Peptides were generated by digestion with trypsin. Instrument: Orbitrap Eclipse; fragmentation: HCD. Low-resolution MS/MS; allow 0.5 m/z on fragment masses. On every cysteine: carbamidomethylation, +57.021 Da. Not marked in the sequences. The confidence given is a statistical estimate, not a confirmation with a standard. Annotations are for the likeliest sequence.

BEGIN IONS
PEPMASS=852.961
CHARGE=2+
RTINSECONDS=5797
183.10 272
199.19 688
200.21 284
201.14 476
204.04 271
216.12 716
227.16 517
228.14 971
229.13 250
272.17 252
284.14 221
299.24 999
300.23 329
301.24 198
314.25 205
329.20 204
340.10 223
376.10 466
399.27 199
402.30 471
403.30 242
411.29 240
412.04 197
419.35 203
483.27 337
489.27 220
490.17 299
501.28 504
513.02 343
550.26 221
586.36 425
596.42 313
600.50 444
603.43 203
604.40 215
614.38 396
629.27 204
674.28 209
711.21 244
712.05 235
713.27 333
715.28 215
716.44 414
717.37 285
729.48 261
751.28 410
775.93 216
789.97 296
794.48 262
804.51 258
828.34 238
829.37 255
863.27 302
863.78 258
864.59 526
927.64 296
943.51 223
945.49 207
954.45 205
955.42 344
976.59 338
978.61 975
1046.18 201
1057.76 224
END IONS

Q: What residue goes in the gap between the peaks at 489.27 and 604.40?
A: The gap comes to 115.13. The residue that fits is aspartate (D), residue mass 115.03.

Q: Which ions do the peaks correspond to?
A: y2 (204.04), b3 (216.12), b4 (329.20), b6-H2O (483.27), y5 (489.27), b6 (501.28), a7 or y6-H2O (586.36), b7-H2O (596.42), y6 (604.40), b7 (614.38), y8 (864.59), b10 (954.45), y9 (978.61)

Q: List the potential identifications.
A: SGAIDGIINIFDIATGK - 0.99

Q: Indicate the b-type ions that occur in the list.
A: b3, b4, b6, b7 and b10.

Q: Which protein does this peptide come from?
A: Superkiller complex protein 8 (Skic8, Q9ERF3), residues 165 to 181.

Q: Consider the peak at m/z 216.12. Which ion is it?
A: m/z 216.12 represents b3, namely the first 3 residues (SGA), charge 1+.